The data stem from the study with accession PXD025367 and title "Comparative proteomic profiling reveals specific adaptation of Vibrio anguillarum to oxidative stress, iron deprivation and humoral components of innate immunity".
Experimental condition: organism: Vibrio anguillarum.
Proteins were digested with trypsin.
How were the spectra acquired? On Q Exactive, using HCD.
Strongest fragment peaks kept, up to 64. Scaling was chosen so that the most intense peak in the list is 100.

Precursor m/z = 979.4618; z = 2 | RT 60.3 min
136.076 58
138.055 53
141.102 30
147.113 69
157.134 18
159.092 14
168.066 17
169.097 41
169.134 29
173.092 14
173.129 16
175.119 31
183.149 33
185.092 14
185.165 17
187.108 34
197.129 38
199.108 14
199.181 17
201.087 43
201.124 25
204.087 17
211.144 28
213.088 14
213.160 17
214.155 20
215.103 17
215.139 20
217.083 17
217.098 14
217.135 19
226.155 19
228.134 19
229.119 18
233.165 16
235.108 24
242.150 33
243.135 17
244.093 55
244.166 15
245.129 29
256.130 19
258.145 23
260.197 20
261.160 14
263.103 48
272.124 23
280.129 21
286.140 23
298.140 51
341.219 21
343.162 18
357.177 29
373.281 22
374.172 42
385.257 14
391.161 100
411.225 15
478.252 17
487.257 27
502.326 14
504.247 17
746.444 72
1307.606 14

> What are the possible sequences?
FDQLFDDESDPFELLK - near certain

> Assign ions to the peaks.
{"b3": 391.161, "y6": 746.444, "y1": 147.113, "b2": 263.103, "int(PFE)": 374.172, "int(DQL)": 357.177, "int(PFEL)": 487.257, "a2": 235.108, "y3": 373.281, "y2": 260.197, "b4": 504.247, "y4": 502.326, "y11": 1307.606}